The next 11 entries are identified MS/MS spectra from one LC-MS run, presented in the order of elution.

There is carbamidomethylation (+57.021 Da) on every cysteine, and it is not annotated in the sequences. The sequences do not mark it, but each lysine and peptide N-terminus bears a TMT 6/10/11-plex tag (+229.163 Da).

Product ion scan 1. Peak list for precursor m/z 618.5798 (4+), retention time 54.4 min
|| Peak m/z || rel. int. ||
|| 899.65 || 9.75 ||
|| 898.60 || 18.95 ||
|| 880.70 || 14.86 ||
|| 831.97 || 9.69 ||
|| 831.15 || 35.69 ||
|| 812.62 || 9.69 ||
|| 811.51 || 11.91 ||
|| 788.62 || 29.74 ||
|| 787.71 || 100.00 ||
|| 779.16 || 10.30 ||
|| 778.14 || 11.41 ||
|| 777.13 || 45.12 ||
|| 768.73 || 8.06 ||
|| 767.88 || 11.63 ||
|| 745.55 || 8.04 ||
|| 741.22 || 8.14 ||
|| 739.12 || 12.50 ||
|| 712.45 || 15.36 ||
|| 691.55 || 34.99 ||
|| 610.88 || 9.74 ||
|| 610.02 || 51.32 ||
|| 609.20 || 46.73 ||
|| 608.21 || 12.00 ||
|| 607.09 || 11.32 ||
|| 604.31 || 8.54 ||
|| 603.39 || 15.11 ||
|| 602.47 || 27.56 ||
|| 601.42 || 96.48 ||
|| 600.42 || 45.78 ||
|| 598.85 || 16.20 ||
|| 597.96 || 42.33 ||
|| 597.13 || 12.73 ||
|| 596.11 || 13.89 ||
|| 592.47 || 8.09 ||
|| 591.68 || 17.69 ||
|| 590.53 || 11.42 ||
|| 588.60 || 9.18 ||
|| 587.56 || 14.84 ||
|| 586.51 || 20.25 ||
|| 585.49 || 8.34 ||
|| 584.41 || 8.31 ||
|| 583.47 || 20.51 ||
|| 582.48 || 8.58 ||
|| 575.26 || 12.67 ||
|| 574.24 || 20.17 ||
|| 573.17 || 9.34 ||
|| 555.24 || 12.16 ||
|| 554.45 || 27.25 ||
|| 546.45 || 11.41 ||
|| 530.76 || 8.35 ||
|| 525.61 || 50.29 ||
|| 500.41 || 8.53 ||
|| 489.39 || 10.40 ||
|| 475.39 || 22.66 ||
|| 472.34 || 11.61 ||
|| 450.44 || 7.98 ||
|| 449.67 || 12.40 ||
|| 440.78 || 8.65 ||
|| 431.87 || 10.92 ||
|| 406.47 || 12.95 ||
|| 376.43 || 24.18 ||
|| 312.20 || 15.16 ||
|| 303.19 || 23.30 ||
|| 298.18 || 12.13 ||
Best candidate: QAATPLSPGQRPTPQPSTDHR 0.90
Bond coverage: 7 of 20
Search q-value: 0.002
Protein: Uncharacterized protein (Synpcc7942_0581, Q31QQ6)
Position in protein: 38-58
Ion assignments:
312.20  y2
712.45  y6
739.12  y13²⁺
787.71  y14²⁺
525.61  y14³⁺
831.15  y15²⁺
500.41  b3
601.42  b4
811.51  b6
898.60  b7
472.34  a3
880.70  b15²⁺ or b7-H2O
602.47  b4+i
899.65  b7+i

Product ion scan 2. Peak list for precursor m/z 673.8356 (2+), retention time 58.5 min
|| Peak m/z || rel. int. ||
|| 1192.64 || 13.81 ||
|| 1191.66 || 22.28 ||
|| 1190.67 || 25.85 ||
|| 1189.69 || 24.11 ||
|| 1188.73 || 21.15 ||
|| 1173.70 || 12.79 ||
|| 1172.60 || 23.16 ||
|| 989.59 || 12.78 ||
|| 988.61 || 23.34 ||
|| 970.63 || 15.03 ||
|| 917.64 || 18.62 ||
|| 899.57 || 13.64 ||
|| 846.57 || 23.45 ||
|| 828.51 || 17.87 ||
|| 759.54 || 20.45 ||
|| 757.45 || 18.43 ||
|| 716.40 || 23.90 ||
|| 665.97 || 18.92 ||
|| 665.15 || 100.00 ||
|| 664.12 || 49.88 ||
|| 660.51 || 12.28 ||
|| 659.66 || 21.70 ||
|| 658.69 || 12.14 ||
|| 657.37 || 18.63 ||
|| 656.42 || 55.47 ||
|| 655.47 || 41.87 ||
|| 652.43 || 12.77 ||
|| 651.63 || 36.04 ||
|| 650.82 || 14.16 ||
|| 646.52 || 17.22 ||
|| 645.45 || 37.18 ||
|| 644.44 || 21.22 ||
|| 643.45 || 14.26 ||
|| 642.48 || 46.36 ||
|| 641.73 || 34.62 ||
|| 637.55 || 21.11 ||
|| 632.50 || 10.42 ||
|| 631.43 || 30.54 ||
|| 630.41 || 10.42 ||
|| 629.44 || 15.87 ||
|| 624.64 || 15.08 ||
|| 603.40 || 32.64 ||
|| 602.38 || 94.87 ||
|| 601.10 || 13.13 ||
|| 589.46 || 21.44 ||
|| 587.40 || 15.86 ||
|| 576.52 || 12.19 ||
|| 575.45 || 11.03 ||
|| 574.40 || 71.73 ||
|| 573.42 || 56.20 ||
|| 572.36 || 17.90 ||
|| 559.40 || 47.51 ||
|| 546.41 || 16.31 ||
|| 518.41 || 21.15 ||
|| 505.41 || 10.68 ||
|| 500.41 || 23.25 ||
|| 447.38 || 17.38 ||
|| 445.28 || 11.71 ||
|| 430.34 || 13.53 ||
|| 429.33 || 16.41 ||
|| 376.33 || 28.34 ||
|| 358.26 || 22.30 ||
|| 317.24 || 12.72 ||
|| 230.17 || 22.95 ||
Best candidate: TNWPNQSDR 0.90
Bond coverage: 5 of 8
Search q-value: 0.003
Ion assignments:
505.41  y4
716.40  y6
445.28  b2
631.43  b3
970.63  b6
1172.60  b8
665.15  parent-H2O²⁺
632.50  b3+i
1173.70  b8+i

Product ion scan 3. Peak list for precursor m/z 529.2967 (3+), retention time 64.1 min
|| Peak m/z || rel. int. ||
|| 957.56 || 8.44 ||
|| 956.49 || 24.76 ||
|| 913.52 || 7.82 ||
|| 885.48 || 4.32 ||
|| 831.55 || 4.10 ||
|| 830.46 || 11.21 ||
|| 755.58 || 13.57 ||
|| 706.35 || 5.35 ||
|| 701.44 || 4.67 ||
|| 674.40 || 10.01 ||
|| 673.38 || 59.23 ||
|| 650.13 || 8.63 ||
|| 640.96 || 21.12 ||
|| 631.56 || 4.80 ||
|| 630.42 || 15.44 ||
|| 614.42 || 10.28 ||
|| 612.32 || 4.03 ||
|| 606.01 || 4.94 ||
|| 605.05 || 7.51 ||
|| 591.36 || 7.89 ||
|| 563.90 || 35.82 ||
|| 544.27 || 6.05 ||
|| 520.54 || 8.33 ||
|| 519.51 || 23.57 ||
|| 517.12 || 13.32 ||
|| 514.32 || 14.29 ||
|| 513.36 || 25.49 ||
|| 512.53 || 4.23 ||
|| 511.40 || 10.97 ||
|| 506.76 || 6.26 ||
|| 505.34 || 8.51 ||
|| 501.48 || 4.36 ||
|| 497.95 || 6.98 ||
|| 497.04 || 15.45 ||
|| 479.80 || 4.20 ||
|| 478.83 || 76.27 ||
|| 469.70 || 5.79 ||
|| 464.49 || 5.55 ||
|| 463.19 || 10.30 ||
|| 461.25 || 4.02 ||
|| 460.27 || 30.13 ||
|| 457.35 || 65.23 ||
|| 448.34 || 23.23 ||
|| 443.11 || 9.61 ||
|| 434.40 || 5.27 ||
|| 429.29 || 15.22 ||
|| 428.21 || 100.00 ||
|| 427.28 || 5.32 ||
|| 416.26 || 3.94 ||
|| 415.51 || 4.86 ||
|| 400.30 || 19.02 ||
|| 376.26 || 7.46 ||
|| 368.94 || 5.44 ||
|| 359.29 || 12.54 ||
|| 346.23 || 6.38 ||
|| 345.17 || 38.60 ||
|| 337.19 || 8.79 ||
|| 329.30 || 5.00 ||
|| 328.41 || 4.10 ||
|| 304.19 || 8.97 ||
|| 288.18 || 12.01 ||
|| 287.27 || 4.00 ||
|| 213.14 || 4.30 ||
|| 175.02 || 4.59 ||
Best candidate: VSQEPDAVATAIR 0.99
Bond coverage: 10 of 12
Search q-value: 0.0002
Ion assignments:
288.18  y2
359.29  y3
460.27  y4
630.42  y6
701.44  y7
913.52  y9
457.35  y9²⁺
329.30  b1
416.26  b2
544.27  b3
673.38  b4
337.19  b4²⁺
885.48  b6
443.11  b6²⁺
956.49  b7
478.83  b7²⁺
563.90  b9²⁺
614.42  b10²⁺
650.13  b11²⁺
706.35  b12²⁺
448.34  y9-H2O²⁺
519.51  b8-H2O²⁺
640.96  b11-H2O²⁺
461.25  y4+i
631.56  y6+i
674.40  b4+i
957.56  b7+i

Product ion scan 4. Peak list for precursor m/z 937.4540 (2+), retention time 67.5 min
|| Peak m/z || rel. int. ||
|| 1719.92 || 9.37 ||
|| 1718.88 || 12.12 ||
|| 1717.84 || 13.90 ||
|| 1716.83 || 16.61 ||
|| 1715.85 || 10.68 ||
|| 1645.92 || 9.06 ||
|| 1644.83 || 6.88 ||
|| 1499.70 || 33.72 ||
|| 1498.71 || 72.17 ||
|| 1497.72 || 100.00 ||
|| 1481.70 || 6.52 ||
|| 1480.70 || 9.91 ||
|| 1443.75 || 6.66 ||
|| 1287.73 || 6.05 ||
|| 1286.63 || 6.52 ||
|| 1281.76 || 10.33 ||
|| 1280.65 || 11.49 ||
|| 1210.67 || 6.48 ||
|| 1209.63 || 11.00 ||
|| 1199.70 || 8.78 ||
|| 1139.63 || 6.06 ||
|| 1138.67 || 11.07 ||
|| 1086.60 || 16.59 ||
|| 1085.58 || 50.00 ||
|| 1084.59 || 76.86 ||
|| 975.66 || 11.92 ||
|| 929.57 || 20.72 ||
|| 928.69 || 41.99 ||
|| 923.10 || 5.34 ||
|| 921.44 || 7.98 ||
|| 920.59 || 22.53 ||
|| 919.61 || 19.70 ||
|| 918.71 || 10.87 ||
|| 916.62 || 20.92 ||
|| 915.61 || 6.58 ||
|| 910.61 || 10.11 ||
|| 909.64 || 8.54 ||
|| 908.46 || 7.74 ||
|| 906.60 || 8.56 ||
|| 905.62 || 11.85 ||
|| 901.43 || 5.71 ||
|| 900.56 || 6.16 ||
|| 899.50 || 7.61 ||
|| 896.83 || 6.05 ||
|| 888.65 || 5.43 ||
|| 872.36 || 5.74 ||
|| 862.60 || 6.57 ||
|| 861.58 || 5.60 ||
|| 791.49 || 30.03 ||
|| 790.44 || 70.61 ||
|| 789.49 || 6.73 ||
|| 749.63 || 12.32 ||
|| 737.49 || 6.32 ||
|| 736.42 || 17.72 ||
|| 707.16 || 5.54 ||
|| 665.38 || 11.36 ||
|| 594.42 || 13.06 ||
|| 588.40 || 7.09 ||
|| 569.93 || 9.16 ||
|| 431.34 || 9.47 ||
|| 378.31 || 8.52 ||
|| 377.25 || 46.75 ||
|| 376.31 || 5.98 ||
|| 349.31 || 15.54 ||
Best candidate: FPNSDANYAAYAQGR 0.99
Bond coverage: 10 of 14
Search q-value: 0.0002
Protein: Extracellular solute-binding protein, family 3 (Synpcc7942_0246, Q31RP1)
Position in protein: 196-210
Ion assignments:
431.34  y4
594.42  y5
665.38  y6
736.42  y7
899.50  y8
1084.59  y10
1199.70  y11
1286.63  y12
1497.72  y14
749.63  y14²⁺
377.25  b1
588.40  b3
790.44  b5
861.58  b6
975.66  b7
1138.67  b8
1209.63  b9
1280.65  b10
1443.75  b11
1480.70  y14-NH3
349.31  a1
928.69  parent-H2O²⁺
378.31  b1+i
737.49  y7+i
791.49  b5+i
1085.58  y10+i
1139.63  b8+i
1210.67  b9+i
1281.76  b10+i
1287.73  y12+i
1481.70  y14-NH3+i
1498.71  y14+i

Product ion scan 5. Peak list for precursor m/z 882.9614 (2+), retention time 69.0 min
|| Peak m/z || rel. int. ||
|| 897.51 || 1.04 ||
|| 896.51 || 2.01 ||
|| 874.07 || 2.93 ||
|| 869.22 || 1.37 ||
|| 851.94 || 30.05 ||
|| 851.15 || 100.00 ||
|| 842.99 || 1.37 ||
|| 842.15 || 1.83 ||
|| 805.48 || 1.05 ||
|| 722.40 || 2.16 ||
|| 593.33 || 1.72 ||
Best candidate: SFEEM(+15.99)PQAIQALR 0.90
Bond coverage: 2 of 12
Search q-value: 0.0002
Protein: Cell division protein SepF (sepF, Q31LI0)
Position in protein: 85-97
Ion assignments:
896.51  y8
722.40  b4
874.07  parent-H2O²⁺
897.51  y8+i

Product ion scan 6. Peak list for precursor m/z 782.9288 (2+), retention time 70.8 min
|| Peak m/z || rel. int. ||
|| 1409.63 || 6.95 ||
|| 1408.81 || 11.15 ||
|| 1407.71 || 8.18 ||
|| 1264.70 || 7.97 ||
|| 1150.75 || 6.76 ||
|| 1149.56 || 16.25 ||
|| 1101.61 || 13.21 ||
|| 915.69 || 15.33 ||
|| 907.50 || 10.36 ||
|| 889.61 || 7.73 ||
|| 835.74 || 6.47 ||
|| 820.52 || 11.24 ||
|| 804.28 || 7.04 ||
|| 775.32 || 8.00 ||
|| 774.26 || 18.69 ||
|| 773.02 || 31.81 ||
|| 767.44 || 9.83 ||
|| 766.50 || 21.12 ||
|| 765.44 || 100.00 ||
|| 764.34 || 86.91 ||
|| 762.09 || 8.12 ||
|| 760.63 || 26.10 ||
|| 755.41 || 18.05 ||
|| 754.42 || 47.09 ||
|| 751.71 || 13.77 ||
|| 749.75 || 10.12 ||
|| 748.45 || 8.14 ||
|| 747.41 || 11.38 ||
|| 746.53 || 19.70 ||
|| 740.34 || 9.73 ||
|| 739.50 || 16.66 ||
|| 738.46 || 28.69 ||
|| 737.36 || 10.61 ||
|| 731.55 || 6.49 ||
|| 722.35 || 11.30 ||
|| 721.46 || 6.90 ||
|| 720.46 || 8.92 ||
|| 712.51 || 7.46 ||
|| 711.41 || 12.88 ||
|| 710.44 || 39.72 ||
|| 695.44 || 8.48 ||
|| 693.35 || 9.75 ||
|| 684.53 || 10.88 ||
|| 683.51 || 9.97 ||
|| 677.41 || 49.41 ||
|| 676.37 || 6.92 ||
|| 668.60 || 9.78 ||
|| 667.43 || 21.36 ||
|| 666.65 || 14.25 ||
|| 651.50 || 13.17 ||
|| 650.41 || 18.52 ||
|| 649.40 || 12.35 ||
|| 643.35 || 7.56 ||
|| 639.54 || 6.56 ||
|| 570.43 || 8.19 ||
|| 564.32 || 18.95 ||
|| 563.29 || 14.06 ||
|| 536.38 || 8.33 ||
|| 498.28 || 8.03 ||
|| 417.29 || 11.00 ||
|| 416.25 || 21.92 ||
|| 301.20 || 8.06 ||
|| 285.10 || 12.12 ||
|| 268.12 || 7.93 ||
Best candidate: AYGEGLSIEIQR 0.90
Bond coverage: 6 of 11
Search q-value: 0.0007
Ion assignments:
416.25  y3
915.69  y8
1101.61  y10
1264.70  y11
301.20  b1
650.41  b4
820.52  b6
907.50  b7
1149.56  b9
285.10  y2-H2O
889.61  b7-H2O
1150.75  b9+i

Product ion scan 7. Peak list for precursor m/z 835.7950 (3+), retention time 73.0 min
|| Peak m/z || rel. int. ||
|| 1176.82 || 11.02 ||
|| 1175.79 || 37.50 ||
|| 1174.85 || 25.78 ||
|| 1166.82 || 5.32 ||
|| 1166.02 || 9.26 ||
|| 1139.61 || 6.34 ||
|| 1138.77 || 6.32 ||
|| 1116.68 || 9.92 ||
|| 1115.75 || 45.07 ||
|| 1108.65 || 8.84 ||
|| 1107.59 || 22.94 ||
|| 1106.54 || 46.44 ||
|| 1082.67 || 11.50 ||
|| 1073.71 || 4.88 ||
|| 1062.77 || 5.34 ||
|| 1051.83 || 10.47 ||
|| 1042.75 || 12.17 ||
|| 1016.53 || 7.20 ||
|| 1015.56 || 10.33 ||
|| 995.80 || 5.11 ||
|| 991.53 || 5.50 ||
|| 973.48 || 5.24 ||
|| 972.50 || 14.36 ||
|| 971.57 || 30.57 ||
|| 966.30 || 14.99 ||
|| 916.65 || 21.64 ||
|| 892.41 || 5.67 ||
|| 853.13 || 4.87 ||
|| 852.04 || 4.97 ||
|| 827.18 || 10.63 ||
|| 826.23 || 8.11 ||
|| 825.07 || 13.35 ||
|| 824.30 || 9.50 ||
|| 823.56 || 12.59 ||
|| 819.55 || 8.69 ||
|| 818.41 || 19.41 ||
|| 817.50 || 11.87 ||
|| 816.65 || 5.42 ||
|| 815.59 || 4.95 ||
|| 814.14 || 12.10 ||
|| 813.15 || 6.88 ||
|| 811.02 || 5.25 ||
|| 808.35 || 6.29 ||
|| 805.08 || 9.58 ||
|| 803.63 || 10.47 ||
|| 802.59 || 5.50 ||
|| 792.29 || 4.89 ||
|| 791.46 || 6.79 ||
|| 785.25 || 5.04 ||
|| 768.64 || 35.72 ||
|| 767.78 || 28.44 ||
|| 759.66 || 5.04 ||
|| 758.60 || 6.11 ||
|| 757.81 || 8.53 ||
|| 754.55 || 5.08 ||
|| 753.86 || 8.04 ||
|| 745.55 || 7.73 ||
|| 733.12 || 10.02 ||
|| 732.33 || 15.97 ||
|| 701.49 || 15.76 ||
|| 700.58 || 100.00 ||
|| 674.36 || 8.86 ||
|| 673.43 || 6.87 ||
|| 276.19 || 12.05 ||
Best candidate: LNSSNFVDKAPAEVVAETR 0.99
Bond coverage: 13 of 18
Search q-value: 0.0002
Protein: Valine--tRNA ligase (valS, Q5N3J4)
Position in protein: 869-887
Ion assignments:
276.19  y2
674.36  y6
803.63  y7
971.57  y9
700.58  y11²⁺
757.81  y12²⁺
745.55  b5
892.41  b6
991.53  b7
1106.54  b8
732.33  b9²⁺
767.78  b10²⁺
816.65  b11²⁺
852.04  b12²⁺
916.65  b13²⁺
966.30  b14²⁺
1015.56  b15²⁺
1115.75  b17²⁺
1166.02  b18²⁺
972.50  y9+i
1107.59  b8+i

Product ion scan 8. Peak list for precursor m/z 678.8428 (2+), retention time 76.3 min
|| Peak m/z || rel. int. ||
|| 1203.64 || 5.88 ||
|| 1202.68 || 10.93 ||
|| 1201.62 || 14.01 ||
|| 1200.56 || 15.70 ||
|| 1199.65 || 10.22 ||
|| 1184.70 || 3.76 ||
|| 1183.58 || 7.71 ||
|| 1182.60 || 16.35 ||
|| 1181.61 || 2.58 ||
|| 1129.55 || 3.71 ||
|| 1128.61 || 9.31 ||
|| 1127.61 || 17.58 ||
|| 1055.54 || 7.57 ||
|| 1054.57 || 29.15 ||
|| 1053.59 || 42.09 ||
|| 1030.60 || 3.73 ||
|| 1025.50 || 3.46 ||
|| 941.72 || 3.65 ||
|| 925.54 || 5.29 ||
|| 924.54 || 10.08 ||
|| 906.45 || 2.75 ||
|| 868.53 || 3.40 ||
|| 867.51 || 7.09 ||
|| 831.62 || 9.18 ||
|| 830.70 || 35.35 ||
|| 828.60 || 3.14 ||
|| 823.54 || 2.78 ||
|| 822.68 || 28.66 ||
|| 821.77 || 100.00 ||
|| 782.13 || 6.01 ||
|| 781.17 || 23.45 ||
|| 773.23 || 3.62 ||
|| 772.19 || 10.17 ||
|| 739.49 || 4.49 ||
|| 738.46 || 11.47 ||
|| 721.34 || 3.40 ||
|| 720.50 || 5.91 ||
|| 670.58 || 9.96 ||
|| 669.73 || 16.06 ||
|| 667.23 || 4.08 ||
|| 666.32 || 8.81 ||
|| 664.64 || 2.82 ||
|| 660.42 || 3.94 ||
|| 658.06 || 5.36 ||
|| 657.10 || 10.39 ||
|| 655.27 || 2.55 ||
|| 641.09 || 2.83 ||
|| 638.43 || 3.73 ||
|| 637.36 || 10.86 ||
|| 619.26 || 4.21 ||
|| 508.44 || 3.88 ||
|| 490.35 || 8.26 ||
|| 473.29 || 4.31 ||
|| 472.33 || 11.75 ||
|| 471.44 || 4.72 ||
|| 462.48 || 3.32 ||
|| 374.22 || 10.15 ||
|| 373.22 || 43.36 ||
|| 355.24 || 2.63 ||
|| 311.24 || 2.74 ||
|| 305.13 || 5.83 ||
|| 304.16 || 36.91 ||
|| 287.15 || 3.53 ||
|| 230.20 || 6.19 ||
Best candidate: PYFTWEER 0.99
Bond coverage: 7 of 7
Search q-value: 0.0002
Protein: Uncharacterized protein (Synpcc7942_2447, Q31KE2)
Position in protein: 2-9
Ion assignments:
304.16  y2
867.51  y6
1030.60  y7
490.35  b2
637.36  b3
738.46  b4
924.54  b5
1053.59  b6
1182.60  b7
287.15  y2-NH3
472.33  b2-H2O
906.45  b5-H2O
462.48  a2
669.73  parent-H2O²⁺
638.43  b3+i
739.49  b4+i
868.53  y6+i
925.54  b5+i
1054.57  b6+i
1183.58  b7+i

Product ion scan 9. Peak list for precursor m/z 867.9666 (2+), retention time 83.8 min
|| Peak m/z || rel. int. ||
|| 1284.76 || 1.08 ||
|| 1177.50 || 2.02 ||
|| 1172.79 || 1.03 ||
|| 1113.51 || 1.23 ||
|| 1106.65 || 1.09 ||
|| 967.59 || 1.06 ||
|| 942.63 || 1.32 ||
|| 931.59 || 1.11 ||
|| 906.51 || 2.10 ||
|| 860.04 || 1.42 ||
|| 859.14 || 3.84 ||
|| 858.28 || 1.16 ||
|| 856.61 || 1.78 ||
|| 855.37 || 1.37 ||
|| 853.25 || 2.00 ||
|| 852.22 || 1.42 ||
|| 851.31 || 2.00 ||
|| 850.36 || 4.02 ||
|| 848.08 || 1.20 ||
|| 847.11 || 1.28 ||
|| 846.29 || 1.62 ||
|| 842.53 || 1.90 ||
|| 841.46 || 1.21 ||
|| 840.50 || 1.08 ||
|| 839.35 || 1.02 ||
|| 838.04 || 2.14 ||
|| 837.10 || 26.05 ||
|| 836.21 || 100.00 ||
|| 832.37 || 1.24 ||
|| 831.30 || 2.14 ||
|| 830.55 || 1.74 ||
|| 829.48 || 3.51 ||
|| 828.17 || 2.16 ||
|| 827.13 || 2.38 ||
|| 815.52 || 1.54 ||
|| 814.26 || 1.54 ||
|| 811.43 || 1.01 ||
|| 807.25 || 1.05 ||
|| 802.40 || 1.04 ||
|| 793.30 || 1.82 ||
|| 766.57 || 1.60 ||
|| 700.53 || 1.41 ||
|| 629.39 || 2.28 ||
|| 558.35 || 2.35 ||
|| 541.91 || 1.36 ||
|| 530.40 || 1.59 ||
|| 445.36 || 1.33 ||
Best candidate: TGGIAAELSAAIM(+15.99)ER 0.90
Bond coverage: 3 of 14
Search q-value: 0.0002
Ion assignments:
906.51  y8
1177.50  y11
558.35  b4
629.39  b5
829.48  b7
859.14  parent-H2O²⁺
830.55  b7+i

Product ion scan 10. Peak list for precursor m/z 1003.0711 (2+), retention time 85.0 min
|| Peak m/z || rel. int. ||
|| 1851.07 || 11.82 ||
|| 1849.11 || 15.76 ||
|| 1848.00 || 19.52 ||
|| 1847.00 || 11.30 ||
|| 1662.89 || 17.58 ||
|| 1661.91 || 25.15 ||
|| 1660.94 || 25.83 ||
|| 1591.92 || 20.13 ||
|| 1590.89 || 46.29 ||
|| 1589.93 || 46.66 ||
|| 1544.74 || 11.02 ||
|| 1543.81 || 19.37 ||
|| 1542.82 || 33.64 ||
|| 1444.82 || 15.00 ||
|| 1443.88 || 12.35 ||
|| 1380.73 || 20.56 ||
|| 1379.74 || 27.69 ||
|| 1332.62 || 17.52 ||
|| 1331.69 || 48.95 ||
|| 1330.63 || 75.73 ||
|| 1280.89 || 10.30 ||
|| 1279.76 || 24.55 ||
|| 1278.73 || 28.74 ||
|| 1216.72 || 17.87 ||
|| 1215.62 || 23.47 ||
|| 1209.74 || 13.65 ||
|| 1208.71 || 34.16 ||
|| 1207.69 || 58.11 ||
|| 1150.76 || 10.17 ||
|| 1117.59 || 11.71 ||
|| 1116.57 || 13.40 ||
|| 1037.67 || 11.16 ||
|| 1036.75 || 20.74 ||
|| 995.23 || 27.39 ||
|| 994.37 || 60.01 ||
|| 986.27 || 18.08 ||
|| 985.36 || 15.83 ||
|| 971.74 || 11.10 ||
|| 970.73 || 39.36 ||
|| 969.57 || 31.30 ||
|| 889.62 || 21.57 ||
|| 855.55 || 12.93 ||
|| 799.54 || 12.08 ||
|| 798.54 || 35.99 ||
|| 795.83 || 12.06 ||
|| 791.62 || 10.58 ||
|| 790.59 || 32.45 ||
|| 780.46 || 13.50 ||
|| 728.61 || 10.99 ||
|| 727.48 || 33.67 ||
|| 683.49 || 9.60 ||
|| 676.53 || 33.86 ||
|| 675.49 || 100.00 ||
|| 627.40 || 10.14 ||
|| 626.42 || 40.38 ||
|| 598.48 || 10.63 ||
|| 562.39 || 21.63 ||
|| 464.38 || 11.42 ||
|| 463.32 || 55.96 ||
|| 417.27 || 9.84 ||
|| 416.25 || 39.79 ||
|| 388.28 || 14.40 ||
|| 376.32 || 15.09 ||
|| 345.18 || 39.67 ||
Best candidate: DAPLTAGNFVDLVSK 0.99
Bond coverage: 13 of 14
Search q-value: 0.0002
Protein: Peptidyl-prolyl cis-trans isomerase (Synpcc7942_0653, Q31QI4)
Position in protein: 74-88
Ion assignments:
376.32  y1
463.32  y2
562.39  y3
675.49  y4
790.59  y5
889.62  y6
1036.75  y7
1150.76  y8
1207.69  y9
1278.73  y10
1379.74  y11
1589.93  y13
1660.94  y14
345.18  b1
416.25  b2
626.42  b4
727.48  b5
798.54  b6
855.55  b7
969.57  b8
1116.57  b9
1215.62  b10
1330.63  b11
1443.88  b12
1542.82  b13
780.46  b6-H2O
388.28  a2
598.48  a4
994.37  parent-H2O²⁺
417.27  b2+i
464.38  y2+i
627.40  b4+i
676.53  y4+i
728.61  b5+i
791.62  y5+i
799.54  b6+i
1037.67  y7+i
1117.59  b9+i
1208.71  y9+i
1216.72  b10+i
1279.76  y10+i
1331.69  b11+i
1380.73  y11+i
1543.81  b13+i
1590.89  y13+i
1661.91  y14+i

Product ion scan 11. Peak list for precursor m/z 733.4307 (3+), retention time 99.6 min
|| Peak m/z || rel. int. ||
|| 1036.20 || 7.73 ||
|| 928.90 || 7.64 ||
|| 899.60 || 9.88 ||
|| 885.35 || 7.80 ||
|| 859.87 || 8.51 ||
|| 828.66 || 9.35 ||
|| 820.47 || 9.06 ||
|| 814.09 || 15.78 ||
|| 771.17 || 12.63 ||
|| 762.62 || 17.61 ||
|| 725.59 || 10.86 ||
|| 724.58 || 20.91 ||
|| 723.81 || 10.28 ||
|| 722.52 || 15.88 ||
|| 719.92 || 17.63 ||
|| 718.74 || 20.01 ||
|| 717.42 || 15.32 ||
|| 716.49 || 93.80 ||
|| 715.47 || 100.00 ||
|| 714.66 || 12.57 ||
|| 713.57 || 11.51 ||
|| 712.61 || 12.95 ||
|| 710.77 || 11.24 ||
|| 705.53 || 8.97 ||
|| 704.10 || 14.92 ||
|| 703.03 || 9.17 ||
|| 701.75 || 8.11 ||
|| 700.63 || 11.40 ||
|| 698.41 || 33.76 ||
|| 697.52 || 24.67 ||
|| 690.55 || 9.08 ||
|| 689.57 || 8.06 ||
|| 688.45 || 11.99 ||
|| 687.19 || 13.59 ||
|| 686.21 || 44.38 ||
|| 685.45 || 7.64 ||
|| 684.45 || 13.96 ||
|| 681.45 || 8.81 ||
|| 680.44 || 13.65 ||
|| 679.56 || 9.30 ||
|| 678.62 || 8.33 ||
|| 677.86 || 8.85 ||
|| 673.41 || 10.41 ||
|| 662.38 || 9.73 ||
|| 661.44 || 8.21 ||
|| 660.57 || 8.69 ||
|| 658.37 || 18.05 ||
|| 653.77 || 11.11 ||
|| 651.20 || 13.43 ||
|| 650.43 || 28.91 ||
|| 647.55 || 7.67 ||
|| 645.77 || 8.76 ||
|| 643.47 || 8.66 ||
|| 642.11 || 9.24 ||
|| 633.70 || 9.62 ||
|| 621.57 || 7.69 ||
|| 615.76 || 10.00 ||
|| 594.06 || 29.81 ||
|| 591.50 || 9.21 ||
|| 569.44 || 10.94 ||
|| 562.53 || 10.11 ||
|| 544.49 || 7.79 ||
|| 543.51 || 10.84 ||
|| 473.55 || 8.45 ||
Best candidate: IAVLDFGQLIALGDPATVR 0.90
Bond coverage: 7 of 18
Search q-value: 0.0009
Protein: ATPase (SEA0032, Q8GIU0)
Position in protein: 222-240
Ion assignments:
543.51  y5
658.37  y6
715.47  y7
899.60  y9
928.90  y18²⁺
594.06  b9²⁺
650.43  b10²⁺
686.21  b11²⁺
771.17  b13²⁺
698.41  y7-NH3
828.66  b14²⁺ or y8

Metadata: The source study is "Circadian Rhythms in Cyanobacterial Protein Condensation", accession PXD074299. The sample analysed here came from Synechococcus elongatus PCC 7942 = FACHB-805. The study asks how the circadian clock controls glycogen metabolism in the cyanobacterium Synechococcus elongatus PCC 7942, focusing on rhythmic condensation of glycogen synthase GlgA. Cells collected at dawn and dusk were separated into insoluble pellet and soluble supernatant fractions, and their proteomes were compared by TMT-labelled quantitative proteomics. Sample details: strain: PCC 7942; time: dawn; extract: soluble supernatant fraction. The peptides result from digestion with trypsin. Mass spectrometer: Orbitrap Fusion Lumos. Fragmentation method: CID. Low-resolution MS/MS; allow 0.5 m/z on fragment masses.